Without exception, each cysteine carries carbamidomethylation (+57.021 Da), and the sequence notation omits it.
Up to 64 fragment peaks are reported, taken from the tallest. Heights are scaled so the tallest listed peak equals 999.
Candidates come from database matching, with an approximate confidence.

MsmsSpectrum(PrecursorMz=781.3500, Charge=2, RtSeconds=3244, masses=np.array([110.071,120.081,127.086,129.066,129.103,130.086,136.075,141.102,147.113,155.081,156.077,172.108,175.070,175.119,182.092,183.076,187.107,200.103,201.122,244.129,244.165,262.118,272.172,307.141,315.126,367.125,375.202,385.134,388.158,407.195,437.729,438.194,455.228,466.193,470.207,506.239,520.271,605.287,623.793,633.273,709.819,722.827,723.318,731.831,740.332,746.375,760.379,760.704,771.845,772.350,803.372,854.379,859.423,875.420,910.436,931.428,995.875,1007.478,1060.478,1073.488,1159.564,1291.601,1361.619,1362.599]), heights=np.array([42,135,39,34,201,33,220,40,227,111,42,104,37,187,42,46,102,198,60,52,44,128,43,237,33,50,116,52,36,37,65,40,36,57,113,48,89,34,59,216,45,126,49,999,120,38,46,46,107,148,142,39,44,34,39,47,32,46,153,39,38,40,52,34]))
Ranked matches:
1. QADSVEQAVYYCK selected as M+1 - 90%
PTMs: only the fixed ones | Cleavages seen: 10 of 12 | Protein: Activity-dependent neuroprotector homeobox protein (ADNP, Q9H2P0) | Taxon: Homo sapiens
Explained peaks:
307.141  y2
147.113  y1
136.075  imm(Y)
633.273  y4
129.103  y1-18
200.103  b2
1060.478  y8
772.350  precursor-17^2
803.372  y6
740.332  b7-18
470.207  y3
771.845  precursor-18^2
172.108  a2
187.107  internal SV
623.793  y10^2
1361.619  y11
385.134  b4-17
931.428  y7
183.076  b2-17
182.092  b2-18
1073.488  b10-18
910.436  b9-18
1159.564  y9
315.126  b3
130.086  y1-17

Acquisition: Material from Homo sapiens was analysed. The digest was prepared with trypsin. The peptide ions were fragmented by HCD.